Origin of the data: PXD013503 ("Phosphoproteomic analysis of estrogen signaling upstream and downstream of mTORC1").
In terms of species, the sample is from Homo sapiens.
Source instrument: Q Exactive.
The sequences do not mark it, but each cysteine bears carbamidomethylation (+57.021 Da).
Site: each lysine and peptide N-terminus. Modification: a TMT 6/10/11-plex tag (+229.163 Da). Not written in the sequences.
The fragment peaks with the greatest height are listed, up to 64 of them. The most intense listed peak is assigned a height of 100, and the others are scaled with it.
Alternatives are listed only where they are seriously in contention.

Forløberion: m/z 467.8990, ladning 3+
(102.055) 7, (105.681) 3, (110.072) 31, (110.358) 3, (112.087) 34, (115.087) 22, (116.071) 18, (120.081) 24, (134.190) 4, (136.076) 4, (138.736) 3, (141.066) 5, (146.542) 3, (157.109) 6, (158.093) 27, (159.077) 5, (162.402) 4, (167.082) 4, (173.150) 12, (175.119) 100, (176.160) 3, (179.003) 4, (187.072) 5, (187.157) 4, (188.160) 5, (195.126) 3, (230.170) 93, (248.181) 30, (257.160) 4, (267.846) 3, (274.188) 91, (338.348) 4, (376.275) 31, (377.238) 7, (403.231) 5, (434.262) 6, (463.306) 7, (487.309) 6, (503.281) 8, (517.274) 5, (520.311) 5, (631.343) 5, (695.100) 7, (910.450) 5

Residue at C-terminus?
R = arginine.

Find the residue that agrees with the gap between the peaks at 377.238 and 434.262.
The peaks are 57.024 apart, matching glycine (G) with residue mass 57.021.

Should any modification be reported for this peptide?
Yes, it is modified: phosphorylation on S3.

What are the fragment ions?
y1 +R 175.119, y2 +V 274.188, y3 +E 403.231, y4 +N 517.274, b1 +F 377.238, b2 +G 434.262, y1-H2O 157.109, y1-NH3 158.093, y2-NH3 257.160, b3-H3PO4 503.281, b4-H3PO4 631.343, E immonium 102.055, R-NH3 immonium 112.087, F immonium 120.081, cleaved tag 230.170

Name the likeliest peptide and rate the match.
#1 FGS[Phospho]QRNEVR (firm, 99%)

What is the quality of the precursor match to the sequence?
Computed m/z 467.8994, giving -0.9 ppm error.

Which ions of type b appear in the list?
b1 and b2.